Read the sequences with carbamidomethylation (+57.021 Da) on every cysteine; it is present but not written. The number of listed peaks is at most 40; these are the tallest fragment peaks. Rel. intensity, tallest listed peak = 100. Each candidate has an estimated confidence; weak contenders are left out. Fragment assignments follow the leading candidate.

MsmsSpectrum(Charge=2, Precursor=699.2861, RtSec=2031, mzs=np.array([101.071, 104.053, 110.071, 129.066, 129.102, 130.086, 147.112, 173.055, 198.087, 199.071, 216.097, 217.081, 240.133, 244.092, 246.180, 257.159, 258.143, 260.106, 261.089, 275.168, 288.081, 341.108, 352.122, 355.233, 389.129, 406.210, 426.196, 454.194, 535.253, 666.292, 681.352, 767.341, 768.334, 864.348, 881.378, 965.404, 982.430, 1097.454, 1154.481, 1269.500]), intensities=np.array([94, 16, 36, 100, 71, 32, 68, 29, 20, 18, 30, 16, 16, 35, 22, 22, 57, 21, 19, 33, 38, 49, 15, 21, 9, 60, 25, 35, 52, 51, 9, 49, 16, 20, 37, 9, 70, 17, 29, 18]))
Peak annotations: {"147.112": "y1", "275.168": "y2", "406.210": "y3", "535.253": "y4", "666.292": "y5", "767.341": "y6", "881.378": "y7", "982.430": "y8", "1097.454": "y9", "1154.481": "y10", "1269.500": "y11", "129.066": "b2", "244.092": "b3", "129.102": "y1-H2O", "130.086": "y1-NH3", "257.159": "y2-H2O", "258.143": "y2-NH3", "864.348": "y7-NH3", "965.404": "y8-NH3", "101.071": "a2", "216.097": "a3", "173.055": "internal-N[+0.9840]G", "199.071": "internal-DT-H2O", "217.081": "internal-DT", "260.106": "internal-MQ", "261.089": "internal-ME", "288.081": "internal-N[+0.9840]GD", "389.129": "internal-N[+0.9840]GDT", "104.053": "M immonium"}
Candidate: GAN[+0.9840]GDTNTMEMQK
Match probability: 0.99
PTMs: deamidation on N3
Molecular formula: C53H88N16O24S2
Theoretical neutral mass: 1396.5599 Da
Precursor error: -1.6 ppm
Cleavages seen: 11 of 12
Protein match: SLC13A2_3_5 (MEDL_1255, A0A8S3PP97)

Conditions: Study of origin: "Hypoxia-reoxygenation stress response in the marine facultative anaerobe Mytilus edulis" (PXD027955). The specimen is from Mytilus edulis. Conditions of this sample: material: digestive gland mitochondria; extract: phosphoprotein enrichment; treatment: hypoxia-reoxygenation (10 min anoxia, 15 min reoxygenation). Digestion of the proteins employed trypsin. Instrument | Q Exactive.